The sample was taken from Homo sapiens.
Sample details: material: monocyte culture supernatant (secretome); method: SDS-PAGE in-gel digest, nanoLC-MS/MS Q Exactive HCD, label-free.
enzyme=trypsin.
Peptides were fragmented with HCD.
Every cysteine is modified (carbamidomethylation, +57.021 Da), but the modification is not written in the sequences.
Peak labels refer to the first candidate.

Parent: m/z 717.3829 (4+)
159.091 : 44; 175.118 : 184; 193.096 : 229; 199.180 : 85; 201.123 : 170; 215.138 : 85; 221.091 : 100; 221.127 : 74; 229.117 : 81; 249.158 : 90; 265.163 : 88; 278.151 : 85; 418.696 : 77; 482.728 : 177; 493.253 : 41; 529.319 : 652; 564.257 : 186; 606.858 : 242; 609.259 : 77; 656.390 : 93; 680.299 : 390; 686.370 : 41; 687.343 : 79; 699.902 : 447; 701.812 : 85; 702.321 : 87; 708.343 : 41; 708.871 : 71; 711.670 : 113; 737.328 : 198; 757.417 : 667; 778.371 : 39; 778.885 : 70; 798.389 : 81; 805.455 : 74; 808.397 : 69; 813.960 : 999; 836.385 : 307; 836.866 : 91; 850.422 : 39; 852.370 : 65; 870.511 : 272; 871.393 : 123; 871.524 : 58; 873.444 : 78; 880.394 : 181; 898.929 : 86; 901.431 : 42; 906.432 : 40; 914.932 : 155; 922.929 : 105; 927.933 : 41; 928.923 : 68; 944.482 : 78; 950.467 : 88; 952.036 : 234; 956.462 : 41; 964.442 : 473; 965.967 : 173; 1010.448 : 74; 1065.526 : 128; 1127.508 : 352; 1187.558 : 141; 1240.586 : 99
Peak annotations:
175.118  y1
201.123  int IS
229.117  int DI
265.163  y4 2+
418.696  b8 2+
482.728  b9 2+
529.319  y4
564.257  b10 2+
606.858  y11 2+
609.259  b5
656.390  y12 2+
680.299  b6
699.902  y13 2+
737.328  b7
757.417  y14 2+
778.371  b14 2+
805.455  y15-NH3 2+
808.397  a8
813.960  y15 2+
836.385  b8
870.511  y16 2+
952.036  y17 2+
964.442  b9
1127.508  b10
1240.586  b11
Sequence: N[+0.9840]DIQHAGVQYILDSVISALLADPTRR
Confidence in the match: 80%
Other candidates: NDIQ[+0.9840]HAGVQYILDSVISALLADPTRR (prob. 20%)
Positional isomers that this scan does not fully resolve.
Protein: Lysosomal alpha-mannosidase (MAN2B1, O00754)